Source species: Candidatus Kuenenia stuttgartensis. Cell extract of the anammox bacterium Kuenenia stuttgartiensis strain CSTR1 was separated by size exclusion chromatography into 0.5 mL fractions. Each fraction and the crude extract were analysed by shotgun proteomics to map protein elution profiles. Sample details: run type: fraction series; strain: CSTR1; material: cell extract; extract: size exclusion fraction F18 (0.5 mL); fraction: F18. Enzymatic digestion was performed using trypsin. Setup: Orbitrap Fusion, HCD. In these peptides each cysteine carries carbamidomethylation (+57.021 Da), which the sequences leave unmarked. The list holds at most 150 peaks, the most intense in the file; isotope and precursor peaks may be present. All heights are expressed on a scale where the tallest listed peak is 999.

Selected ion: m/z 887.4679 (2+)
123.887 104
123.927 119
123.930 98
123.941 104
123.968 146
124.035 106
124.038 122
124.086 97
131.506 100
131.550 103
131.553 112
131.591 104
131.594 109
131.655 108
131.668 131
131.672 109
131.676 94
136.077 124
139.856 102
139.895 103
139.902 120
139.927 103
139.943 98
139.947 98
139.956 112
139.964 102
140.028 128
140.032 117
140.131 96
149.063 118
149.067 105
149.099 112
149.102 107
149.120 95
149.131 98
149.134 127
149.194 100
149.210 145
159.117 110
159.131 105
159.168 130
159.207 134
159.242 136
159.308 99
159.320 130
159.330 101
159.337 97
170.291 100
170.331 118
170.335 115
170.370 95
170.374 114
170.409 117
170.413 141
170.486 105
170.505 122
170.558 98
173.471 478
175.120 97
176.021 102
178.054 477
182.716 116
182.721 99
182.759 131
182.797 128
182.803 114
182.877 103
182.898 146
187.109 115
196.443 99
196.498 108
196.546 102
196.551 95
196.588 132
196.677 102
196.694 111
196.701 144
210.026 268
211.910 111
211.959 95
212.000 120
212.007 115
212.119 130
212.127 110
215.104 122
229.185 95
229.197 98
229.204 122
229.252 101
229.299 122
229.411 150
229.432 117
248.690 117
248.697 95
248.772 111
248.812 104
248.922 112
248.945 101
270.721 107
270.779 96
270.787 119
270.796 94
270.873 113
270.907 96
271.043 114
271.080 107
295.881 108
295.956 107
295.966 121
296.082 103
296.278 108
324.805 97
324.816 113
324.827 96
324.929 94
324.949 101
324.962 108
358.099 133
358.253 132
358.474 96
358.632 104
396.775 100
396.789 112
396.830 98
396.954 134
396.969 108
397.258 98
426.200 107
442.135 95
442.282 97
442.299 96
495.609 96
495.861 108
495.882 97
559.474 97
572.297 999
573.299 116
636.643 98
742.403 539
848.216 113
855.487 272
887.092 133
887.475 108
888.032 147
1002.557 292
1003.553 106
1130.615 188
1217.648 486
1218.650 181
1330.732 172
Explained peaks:
  136.08 immonium Y
  175.12 y(1)
  187.11 a(2)
  215.10 b(2)
  426.20 b(5)-H2O
  572.30 y(4)
  573.30 y(4)+i
  742.40 y(6)
  855.49 y(7)
  887.48 precursor^2
  1002.56 y(8)
  1003.55 y(8)+i
  1130.62 y(9)
  1217.65 y(10)
  1218.65 y(10)+i
  1330.73 y(11)
Possible identities:
1) DVAGTLSQFIGIPYHR | firm, 99%
Molecular formula: C81H124N22O23; Monoisotopic mass: 1772.9210 Da; Precursor mass error: +0.2 ppm; Matched intensity: 20%; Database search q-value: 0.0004; From protein: Metallo-beta-lactamase family protein, RNA-specific (KsCSTR_48160, Q1PVS7); Residues: 133-148; Taxon: Kuenenia stuttgartiensis; Precursor neutral mass: 1772.921 Da